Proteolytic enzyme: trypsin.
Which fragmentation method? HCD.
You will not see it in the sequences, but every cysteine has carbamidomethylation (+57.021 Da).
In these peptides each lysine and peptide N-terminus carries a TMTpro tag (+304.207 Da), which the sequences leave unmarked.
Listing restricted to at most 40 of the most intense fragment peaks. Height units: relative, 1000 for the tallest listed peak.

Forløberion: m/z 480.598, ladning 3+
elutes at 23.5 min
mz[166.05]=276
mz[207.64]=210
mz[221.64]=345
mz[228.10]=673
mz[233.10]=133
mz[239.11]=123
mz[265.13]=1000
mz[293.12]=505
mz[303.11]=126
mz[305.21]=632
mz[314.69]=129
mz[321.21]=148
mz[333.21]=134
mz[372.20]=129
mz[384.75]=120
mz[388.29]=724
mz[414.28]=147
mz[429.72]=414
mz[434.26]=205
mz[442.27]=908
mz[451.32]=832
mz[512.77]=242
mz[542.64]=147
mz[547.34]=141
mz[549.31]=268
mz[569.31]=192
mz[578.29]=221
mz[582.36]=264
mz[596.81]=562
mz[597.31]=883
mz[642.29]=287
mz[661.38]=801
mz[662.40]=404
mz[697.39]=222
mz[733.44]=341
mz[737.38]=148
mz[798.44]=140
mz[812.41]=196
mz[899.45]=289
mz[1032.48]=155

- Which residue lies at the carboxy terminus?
  Lysine, symbol K.

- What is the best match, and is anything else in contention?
  HVSDDMK
Probability: 99%

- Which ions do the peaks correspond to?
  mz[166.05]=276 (?)
mz[207.64]=210 (?)
mz[221.64]=345 (b1^2)
mz[228.10]=673 (?)
mz[233.10]=133 (?)
mz[239.11]=123 (?)
mz[265.13]=1000 (?)
mz[293.12]=505 (?)
mz[303.11]=126 (?)
mz[305.21]=632 (cleaved tag)
mz[314.69]=129 (b3^2)
mz[321.21]=148 (?)
mz[333.21]=134 (?)
mz[372.20]=129 (b4^2)
mz[384.75]=120 (?)
mz[388.29]=724 (?)
mz[414.28]=147 (a1)
mz[429.72]=414 (b5^2)
mz[434.26]=205 (?)
mz[442.27]=908 (b1)
mz[451.32]=832 (y1)
mz[512.77]=242 (?)
mz[542.64]=147 (?)
mz[547.34]=141 (?)
mz[549.31]=268 (?)
mz[569.31]=192 (?)
mz[578.29]=221 (?)
mz[582.36]=264 (y2)
mz[596.81]=562 (?)
mz[597.31]=883 (?)
mz[642.29]=287 (?)
mz[661.38]=801 (?)
mz[662.40]=404 (?)
mz[697.39]=222 (y3)
mz[733.44]=341 (?)
mz[737.38]=148 (?)
mz[798.44]=140 (?)
mz[812.41]=196 (y4)
mz[899.45]=289 (y5)
mz[1032.48]=155 (?)

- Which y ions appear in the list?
  y1, y2, y3, y4 and y5.